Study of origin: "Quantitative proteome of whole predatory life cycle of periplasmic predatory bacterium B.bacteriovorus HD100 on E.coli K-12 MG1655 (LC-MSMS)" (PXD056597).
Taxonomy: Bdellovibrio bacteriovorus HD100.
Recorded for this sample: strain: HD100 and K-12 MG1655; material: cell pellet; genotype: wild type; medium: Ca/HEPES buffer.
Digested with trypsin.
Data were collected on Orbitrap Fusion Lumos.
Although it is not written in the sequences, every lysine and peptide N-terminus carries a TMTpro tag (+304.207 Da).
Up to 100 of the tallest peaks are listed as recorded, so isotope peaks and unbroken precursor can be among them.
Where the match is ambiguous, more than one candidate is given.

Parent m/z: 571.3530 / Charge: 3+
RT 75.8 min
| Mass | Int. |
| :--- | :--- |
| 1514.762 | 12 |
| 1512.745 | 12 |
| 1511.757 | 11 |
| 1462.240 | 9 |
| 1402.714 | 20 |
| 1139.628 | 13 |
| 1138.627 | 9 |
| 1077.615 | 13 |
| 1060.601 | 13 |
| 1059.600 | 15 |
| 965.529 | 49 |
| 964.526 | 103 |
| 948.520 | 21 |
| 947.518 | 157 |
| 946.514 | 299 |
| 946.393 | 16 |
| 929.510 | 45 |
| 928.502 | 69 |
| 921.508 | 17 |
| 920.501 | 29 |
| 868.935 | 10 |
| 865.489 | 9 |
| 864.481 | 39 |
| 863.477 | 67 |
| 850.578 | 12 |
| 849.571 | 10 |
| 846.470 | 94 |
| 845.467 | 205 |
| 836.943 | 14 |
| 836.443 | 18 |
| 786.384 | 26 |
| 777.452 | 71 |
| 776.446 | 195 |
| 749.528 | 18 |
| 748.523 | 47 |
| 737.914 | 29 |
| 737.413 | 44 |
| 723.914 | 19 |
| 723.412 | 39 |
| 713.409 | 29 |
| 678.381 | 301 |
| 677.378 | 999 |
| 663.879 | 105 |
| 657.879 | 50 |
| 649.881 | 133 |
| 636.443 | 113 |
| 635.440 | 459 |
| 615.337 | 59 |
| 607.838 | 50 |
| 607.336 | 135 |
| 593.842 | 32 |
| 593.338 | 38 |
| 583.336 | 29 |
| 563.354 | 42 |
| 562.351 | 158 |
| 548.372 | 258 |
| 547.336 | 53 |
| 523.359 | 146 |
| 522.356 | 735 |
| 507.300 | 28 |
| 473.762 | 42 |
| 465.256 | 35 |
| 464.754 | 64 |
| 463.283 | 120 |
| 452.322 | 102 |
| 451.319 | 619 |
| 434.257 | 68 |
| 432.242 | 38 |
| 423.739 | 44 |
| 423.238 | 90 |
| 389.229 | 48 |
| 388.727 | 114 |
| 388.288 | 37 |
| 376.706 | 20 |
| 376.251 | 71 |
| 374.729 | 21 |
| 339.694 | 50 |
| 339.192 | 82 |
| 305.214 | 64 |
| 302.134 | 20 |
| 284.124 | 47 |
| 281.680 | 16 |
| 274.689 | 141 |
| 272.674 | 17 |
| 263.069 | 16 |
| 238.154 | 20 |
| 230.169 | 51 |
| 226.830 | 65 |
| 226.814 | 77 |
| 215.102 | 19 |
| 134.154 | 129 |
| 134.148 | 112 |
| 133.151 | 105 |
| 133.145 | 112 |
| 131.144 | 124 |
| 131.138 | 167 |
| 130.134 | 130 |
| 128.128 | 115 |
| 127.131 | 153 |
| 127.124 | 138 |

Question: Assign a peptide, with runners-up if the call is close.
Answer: ASVDVSTILAK [0.99]

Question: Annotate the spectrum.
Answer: 127.124 -> reporter; 127.131 -> reporter; 128.128 -> reporter; 130.134 -> reporter; 131.138 -> reporter; 131.144 -> reporter; 133.145 -> reporter; 133.151 -> reporter; 134.148 -> reporter; 134.154 -> reporter; 215.102 -> VD internal; 284.124 -> SVD-H2O internal; 302.134 -> SVD internal; 305.214 -> intact tag; 376.251 -> b1+; 451.319 -> y1+; 452.322 -> y1+ iso1; 463.283 -> b2+; 522.356 -> y2+; 523.359 -> y2+ iso1; 562.351 -> b3+; 563.354 -> b3+ iso1; 635.440 -> y3+; 636.443 -> y3+ iso1; 677.378 -> b4+; 678.381 -> b4+ iso1; 748.523 -> y4+; 749.528 -> y4+ iso1; 776.446 -> b5+; 777.452 -> b5+ iso1; 845.467 -> b6-H2O+; 846.470 -> b6-H2O+ iso1; 849.571 -> y5+; 863.477 -> b6+; 864.481 -> b6+ iso1; 865.489 -> b6+ iso2; 946.514 -> b7-H2O+; 947.518 -> b7-H2O+ iso1; 948.520 -> b7-H2O+ iso2; 964.526 -> b7+; 965.529 -> b7+ iso1; 1059.600 -> b8-H2O+; 1060.601 -> b8-H2O+ iso1; 1077.615 -> b8+

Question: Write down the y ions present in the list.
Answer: y1, y2, y3, y4 and y5.

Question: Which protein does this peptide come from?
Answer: protein-secreting ATPase (Bd1596, Q6MMN0), residues 2 to 12.

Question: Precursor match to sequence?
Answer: Calculated m/z 571.3532 implies an error of -0.3 ppm.